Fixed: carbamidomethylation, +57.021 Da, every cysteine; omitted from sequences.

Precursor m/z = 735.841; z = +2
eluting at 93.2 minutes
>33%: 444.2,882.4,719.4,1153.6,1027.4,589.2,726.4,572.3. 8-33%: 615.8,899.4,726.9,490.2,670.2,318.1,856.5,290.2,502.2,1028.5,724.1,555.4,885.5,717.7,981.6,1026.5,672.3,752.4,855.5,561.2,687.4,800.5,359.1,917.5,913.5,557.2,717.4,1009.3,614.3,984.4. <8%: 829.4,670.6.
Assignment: MWGDVYFQPATR
Assignment confidence: near certain, 99%
PTMs: none
Chemical formula: C68H95N17O18S
Theoretical neutral mass: 1469.6762 Da
Protein's organism: Prymnesium parvum
Labelled peaks:
a2: 290.2
b2: 318.1
y4: 444.2
b4: 490.2
y5-NH3: 555.4
a5: 561.2
y5: 572.3
b5: 589.2
y11++: 670.6
y6: 719.4
precursor-H2O++: 726.4
b6: 752.4
y7: 882.4
b7: 899.4
y8: 981.6
b8: 1027.4
b8 isotope: 1028.5
y10: 1153.6

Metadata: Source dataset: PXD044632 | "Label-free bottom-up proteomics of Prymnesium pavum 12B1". Taxonomy: Prymnesium parvum. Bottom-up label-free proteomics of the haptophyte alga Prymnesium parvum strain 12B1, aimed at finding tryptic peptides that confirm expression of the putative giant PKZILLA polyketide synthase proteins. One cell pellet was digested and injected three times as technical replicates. Recorded for this sample: strain: 12B1; material: lyophilized cell pellet; extract: tryptic peptides (urea/SDS lysate). Enzyme: trypsin. Instrument: Orbitrap Fusion, CID. Fragment masses are of low resolution, good to about 0.5 m/z.